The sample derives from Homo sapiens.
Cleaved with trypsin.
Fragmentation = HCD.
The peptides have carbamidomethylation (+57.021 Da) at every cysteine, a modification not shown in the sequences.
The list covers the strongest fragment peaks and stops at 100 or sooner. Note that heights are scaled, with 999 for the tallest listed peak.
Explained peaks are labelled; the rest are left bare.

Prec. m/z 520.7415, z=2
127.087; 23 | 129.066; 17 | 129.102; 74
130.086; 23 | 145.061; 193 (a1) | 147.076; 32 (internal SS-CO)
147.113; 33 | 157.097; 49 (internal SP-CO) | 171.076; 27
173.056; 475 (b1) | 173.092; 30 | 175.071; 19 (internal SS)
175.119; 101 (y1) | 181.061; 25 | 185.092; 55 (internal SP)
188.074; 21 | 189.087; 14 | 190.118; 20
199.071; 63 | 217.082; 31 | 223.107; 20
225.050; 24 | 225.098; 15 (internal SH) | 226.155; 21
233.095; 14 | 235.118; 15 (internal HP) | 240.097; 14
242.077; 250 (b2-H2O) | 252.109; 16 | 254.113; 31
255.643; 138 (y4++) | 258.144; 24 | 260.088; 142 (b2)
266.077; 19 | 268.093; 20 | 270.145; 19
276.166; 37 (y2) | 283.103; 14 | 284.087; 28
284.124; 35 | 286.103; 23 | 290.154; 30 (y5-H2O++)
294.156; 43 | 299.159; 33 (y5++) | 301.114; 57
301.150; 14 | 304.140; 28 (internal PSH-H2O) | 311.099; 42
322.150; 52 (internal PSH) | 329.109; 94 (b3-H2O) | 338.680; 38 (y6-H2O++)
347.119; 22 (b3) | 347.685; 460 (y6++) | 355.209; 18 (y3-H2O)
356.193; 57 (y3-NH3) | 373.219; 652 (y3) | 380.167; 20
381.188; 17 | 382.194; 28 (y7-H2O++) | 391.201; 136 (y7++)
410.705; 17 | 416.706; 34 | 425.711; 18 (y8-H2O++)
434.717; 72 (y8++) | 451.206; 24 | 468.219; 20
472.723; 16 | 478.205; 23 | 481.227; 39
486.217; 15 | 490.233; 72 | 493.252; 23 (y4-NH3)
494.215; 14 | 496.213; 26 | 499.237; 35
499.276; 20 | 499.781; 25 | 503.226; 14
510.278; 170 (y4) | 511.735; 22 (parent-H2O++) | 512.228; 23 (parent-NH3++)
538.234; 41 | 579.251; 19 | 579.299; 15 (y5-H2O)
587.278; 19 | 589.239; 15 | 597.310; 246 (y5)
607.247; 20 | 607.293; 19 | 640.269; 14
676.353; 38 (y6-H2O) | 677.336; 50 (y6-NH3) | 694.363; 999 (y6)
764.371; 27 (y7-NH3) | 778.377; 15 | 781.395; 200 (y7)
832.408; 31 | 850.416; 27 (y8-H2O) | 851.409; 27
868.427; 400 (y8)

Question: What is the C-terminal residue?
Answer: R = arginine.

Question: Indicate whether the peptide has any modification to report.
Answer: Yes, it has carbamylation on the N-terminus.

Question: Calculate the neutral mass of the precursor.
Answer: 1039.468 Da, calculated as (m/z − 1.00728) × 2.

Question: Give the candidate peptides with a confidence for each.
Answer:
1) (carb)-ESSPSHPTR, probability 0.99

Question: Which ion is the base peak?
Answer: What appears at m/z 694.363 is y6, namely the last 6 residues (PSHPTR), charge 1+.